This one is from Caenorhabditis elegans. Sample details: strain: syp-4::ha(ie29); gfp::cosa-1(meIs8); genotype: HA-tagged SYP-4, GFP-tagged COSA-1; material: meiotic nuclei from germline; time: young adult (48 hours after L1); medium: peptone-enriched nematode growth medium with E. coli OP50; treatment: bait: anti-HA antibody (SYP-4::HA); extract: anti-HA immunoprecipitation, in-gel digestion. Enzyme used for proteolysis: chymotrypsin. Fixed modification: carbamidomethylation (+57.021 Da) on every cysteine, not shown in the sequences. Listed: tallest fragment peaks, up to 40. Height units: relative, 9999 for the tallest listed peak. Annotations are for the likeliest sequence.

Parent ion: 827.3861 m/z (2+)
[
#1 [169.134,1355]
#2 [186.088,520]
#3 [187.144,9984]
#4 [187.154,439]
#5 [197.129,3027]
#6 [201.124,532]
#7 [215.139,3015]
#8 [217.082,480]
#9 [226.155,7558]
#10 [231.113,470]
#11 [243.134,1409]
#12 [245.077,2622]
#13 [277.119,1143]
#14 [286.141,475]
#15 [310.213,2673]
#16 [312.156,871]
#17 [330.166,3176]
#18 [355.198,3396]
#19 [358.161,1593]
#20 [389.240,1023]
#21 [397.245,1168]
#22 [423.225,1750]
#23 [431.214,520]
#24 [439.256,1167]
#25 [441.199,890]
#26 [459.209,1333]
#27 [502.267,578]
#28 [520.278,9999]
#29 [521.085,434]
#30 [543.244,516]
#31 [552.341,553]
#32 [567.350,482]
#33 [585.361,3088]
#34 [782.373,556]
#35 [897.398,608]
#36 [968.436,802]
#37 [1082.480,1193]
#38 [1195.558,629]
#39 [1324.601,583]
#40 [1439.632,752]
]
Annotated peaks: internal NA (186.088), a2+ (187.144), b2-H2O+ (197.129), b2+ (215.139), internal DE-CO (217.082), internal PK (226.155), internal EL (243.134), internal DE (245.077), y2-H2O+ (277.119), b3-H2O+ (312.156), b3+ (330.166), internal PKE (355.198), internal LDE (358.161), y3+ (423.225), a4+ (431.214), b4-H2O+ (441.199), b4+ (459.209), y4-H2O+ (502.267), y4+ (520.278), y6+ (782.373), y7+ (897.398), y8+ (968.436), y9+ (1082.480), y10+ (1195.558), y11+ (1324.601), y12+ (1439.632)
Peptide candidates:
  TLDELNADFDPKEF (prob. 99%)
Molecular formula: C74H108N16O27 | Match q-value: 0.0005 | From protein: Protein KRI1 homolog (CELE_F54C9.9, Q20760) | Residues: 365-378 | Species: Caenorhabditis elegans